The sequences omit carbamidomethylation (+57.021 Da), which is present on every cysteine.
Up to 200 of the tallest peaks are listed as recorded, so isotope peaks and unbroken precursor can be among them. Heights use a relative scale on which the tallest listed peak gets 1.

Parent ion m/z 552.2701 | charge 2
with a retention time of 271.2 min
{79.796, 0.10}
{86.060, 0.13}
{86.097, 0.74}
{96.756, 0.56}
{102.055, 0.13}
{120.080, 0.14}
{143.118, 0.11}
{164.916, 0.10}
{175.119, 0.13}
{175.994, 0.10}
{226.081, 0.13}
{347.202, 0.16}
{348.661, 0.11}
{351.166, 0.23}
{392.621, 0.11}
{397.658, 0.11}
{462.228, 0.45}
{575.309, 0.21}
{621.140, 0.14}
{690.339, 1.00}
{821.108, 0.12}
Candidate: ENGLDIDATR
ID confidence: high
Runners-up: none found
PTMs: none; Elemental formula: C44H74N14O19; Matched intensity: 59%; Cleavages seen: 5 of 9; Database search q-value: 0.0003; Protein match: Myb-like domain-containing protein (TRIADDRAFT_51630, B3RK55); Protein positions: 64-73; Residues whose order the peaks leave open: E1-L4, A8-T9
Marked peaks: 175.119 y1, 347.202 y3, 462.228 y4, 575.309 y5, 690.339 y6, 226.081 b2-H2O, 102.055 a1, 86.097 imm. L/I

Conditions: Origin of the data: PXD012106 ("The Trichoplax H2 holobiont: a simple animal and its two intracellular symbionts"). Source organism: Trichoplax sp. H2. Sample details: material: whole animals. Digestion protease: trypsin. Run on Q Exactive, fragmented with HCD.